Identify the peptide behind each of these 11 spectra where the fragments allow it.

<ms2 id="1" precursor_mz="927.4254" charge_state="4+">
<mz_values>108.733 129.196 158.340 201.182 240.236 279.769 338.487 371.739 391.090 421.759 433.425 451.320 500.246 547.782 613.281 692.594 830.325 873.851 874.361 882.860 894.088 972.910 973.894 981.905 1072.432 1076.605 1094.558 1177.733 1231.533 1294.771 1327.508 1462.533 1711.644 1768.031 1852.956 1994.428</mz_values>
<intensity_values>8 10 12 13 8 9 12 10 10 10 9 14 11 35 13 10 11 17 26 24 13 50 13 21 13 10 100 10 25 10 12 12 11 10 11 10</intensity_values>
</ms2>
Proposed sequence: no peptide assigned

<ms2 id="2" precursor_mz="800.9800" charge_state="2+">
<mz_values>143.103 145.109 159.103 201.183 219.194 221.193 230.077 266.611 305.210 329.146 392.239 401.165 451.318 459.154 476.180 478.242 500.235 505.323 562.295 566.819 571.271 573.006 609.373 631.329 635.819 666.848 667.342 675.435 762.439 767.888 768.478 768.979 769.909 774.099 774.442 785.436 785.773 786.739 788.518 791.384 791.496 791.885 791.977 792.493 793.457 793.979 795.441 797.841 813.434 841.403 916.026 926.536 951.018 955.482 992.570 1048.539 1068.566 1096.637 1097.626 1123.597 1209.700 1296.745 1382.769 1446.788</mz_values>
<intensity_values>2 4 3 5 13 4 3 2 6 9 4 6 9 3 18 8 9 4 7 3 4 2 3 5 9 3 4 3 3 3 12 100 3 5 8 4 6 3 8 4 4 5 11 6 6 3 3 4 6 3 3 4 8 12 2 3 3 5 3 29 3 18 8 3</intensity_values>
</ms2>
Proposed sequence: (itraq8)-SLGLLGM(ox)GTK(itraq8) 0.75
Annotated peaks:
| m/z | ion |
|---|---|
| 305.210 | tag ion |
| 392.239 | b1+ |
| 451.318 | y1+ |
| 505.323 | b2+ |
| 675.435 | b4+ |
| 768.979 | parent-CH4SO++ |
| 788.518 | b5+ |
| 791.977 | parent-H2O++ |
| 795.441 | y5-H2O+ |
| 813.434 | y5+ |
| 926.536 | y6+ |
| 992.570 | b7+ |
| 1096.637 | y8+ |
| 1209.700 | y9+ |

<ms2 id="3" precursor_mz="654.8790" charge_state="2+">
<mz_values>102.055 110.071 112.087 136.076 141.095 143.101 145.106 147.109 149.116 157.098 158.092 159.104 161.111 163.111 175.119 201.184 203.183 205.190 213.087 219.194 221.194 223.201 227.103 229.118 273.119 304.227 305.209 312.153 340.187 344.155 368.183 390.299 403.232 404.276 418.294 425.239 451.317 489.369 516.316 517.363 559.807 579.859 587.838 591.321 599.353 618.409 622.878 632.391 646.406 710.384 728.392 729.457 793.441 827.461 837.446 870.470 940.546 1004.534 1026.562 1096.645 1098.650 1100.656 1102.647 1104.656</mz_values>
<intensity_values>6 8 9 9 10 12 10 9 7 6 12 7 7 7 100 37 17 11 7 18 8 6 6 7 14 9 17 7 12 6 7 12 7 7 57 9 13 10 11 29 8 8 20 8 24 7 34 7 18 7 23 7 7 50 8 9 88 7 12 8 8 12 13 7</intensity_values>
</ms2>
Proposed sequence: (itraq8)-LVEM(ox)LLDR 0.85
PTMs: an iTRAQ 8-plex tag on the N-terminus and oxidation on M4 | Mass error: +0.7 ppm | Source protein: 3-beta hydroxysteroid dehydrogenase/isomerase domain-containing protein (PTTT1_LOCUS23443, A0A8J9X4Z7) | Protein positions: 37-44
Annotated peaks:
| m/z | ion |
|---|---|
| 102.055 | immonium E |
| 112.087 | immonium R-NH3 |
| 158.092 | y1-NH3+ |
| 175.119 | y1+ |
| 273.119 | y2-NH3+ |
| 305.209 | tag ion |
| 390.299 | a1+ |
| 403.232 | y3+ |
| 418.294 | b1+ |
| 489.369 | a2+ |
| 516.316 | y4+ |
| 517.363 | b2+ |
| 599.353 | y5-CH4SO+ |
| 618.409 | a3+ |
| 622.878 | parent-CH4SO++ |
| 646.406 | b3+ |
| 728.392 | y6-CH4SO+ |
| 793.441 | b4+ |
| 827.461 | y7-CH4SO+ |

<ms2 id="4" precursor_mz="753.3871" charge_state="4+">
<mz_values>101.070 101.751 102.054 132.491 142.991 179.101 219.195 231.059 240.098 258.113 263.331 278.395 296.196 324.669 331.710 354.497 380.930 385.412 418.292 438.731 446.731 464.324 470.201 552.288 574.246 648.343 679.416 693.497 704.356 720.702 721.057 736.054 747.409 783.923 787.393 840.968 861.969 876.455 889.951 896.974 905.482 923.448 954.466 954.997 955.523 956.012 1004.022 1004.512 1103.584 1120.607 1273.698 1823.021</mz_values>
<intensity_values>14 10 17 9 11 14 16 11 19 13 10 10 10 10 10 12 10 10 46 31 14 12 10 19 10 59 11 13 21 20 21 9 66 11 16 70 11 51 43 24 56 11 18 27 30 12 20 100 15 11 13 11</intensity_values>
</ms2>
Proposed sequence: not identified

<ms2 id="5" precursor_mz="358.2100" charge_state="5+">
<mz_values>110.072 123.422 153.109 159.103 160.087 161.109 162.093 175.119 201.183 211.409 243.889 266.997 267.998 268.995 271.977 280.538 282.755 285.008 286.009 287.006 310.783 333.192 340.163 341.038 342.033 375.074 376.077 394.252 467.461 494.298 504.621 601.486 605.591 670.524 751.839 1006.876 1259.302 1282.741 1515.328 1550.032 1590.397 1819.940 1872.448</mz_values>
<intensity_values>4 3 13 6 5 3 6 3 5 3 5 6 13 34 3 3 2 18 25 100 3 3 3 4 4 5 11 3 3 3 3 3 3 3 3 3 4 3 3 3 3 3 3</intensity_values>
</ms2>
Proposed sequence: unidentified

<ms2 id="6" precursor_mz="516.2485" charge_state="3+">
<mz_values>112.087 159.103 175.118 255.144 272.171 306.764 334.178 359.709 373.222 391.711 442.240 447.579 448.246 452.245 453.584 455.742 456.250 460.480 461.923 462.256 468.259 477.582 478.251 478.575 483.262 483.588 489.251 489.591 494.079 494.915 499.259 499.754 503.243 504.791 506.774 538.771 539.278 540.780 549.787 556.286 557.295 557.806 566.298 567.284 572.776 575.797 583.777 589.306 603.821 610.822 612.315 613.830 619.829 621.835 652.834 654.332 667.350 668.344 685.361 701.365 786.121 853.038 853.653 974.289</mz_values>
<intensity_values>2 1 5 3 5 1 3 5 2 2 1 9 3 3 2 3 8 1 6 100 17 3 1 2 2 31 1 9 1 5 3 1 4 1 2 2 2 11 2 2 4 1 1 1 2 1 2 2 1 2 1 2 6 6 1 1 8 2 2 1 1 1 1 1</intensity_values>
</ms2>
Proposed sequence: (itraq8)-M(ox)SSRPQS(ph)TPR 0.60 / (itraq8)-M(ox)SS(ph)RPQSTPR 0.15 / (itraq8)-M(ox)SSRPQST(ph)PR 0.05
Same sequence; the site is what is uncertain.
Source protein: Uncharacterized protein (PHATRDRAFT_42689, B7FP70) | Protein positions: 1652-1661
Annotated peaks (best match):
| m/z | ion |
|---|---|
| 112.087 | immonium R-NH3 |
| 175.118 | y1+ |
| 255.144 | y2-NH3+ |
| 272.171 | y2+ |
| 334.178 | y6-H3PO4++ |
| 373.222 | y3+ |
| 391.711 | b4++ |
| 442.240 | y4-H3PO4+ |
| 452.245 | b1+ |
| 455.742 | y8-H3PO4++ |
| 483.588 | parent-H3PO4+++ |
| 494.915 | parent-CH4SO+++ |
| 499.259 | y9-H3PO4++ |
| 538.771 | b7-H3PO4++ |
| 539.278 | b2+ |
| 589.306 | b8-H3PO4++ |
| 667.350 | y6-H3PO4+ |

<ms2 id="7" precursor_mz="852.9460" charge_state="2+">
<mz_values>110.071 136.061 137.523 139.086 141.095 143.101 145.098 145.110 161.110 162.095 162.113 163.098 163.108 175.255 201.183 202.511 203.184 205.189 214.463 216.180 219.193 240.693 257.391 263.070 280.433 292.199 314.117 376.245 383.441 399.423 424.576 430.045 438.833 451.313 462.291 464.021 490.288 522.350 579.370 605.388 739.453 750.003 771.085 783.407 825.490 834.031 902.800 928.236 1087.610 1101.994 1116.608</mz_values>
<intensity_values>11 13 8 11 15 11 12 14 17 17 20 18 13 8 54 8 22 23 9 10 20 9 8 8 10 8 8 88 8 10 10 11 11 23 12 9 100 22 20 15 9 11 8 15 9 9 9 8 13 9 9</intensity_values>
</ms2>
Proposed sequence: no peptide assigned

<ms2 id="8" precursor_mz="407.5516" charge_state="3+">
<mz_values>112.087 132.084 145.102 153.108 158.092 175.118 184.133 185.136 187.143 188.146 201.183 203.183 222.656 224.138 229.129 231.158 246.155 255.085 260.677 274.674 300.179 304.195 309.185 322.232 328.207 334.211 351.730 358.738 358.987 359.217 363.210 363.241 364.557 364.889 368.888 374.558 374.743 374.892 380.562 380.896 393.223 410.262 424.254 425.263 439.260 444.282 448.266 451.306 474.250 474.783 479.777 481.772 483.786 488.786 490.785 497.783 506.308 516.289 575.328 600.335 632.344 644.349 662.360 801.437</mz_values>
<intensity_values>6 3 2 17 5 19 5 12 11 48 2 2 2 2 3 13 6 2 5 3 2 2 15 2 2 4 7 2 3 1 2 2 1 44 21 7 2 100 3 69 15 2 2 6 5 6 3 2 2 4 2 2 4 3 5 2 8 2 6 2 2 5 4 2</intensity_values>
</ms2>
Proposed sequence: (itraq8)-RSS(ph)LFAR 0.85
PTMs: an iTRAQ 8-plex tag on the N-terminus and phosphorylation on S3 | Mass error: -4.2 ppm | Source protein: Uncharacterized protein (PTTT1_LOCUS38166, A0A8J9X7M4) | Protein positions: 19-25
Annotated peaks:
| m/z | ion |
|---|---|
| 112.087 | immonium R-NH3 |
| 158.092 | y1-NH3+ |
| 175.118 | y1+ |
| 229.129 | y2-NH3+ |
| 231.158 | b1++ |
| 246.155 | y2+ |
| 274.674 | b2++ |
| 309.185 | b3-H3PO4++ |
| 374.892 | parent-H3PO4+++ |
| 393.223 | y3+ |
| 439.260 | b5-H3PO4++ |
| 474.783 | b6-H3PO4++ |
| 506.308 | y4+ |
| 575.328 | y5-H3PO4+ |
| 662.360 | y6-H3PO4+ |

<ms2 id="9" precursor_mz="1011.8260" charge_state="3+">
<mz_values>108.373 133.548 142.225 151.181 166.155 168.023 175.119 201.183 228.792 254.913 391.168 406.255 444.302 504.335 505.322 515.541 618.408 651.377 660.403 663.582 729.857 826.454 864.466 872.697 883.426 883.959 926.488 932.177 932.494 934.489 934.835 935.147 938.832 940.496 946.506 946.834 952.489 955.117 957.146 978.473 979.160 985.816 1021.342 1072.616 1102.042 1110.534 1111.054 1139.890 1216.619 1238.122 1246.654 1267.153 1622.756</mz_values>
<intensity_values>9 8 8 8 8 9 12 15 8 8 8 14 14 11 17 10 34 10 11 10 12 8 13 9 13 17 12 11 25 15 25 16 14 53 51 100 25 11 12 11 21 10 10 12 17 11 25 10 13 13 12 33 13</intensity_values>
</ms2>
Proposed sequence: (itraq8)-TVIPLEDDRDISS(ph)VPS(ph)TGQDRLR 0.20 / (itraq8)-TVIPLEDDRDIS(ph)SVPS(ph)TGQDRLR 0.15 / (itraq8)-TVIPLEDDRDISS(ph)VPST(ph)GQDRLR 0.10 / (itraq8)-TVIPLEDDRDISSVPS(ph)T(ph)GQDRLR 0.10
Same sequence; the site is what is uncertain.
Annotated peaks (best match):
| m/z | ion |
|---|---|
| 175.119 | y1+ |
| 406.255 | b1+ |
| 444.302 | y3+ |
| 505.322 | b2+ |
| 618.408 | b3+ |
| 864.466 | b13-H3PO4++ |
| 979.160 | parent-H3PO4+++ |
| 1072.616 | b7+ |

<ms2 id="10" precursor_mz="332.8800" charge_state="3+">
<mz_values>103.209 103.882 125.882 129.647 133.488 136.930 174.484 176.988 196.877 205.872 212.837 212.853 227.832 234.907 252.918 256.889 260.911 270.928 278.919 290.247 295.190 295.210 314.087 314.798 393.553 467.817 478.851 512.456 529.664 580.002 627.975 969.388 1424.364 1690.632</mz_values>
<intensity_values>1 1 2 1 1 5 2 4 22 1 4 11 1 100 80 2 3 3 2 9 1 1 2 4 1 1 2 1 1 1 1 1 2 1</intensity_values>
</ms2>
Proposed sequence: unassigned

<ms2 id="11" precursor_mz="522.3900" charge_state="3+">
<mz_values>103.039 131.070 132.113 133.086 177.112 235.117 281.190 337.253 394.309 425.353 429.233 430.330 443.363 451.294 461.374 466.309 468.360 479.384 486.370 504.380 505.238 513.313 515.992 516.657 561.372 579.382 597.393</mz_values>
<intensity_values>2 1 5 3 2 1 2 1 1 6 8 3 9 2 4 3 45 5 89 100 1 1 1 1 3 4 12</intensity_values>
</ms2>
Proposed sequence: no confident match

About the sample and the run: The origin of the sample is Phaeodactylum tricornutum. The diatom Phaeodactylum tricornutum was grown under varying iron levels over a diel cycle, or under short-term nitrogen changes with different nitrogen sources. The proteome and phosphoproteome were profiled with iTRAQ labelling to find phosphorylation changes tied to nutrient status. The proteins underwent trypsin digestion. The instrument used was LTQ Orbitrap Velos.